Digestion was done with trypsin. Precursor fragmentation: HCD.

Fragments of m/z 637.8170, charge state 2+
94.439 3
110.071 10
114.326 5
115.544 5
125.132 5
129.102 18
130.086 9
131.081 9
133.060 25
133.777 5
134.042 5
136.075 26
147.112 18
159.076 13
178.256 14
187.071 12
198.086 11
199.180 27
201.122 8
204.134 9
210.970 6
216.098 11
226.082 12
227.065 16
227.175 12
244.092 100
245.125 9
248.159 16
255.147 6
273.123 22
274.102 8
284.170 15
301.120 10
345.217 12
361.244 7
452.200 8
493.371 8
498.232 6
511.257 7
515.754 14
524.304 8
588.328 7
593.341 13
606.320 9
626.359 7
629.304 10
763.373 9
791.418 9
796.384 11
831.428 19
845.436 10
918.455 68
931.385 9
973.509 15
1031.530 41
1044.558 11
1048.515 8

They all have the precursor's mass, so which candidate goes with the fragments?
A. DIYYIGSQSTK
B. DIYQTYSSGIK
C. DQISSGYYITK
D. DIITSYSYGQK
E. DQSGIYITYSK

The peptide is DQISSGYYITK (C).

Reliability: 0.99
Peaks accounted for: y1-H2O 129.102; y1-NH3 130.086; imm. Y 136.075; y1 147.112; int. IS 201.122; a2 216.098; b2-H2O 226.082; b2-NH3 227.065; b2 244.092; y2 248.159; y3 361.244; y4 524.304; precursor-NH3++ 629.304; y7 831.428; y8 918.455; y9 1031.530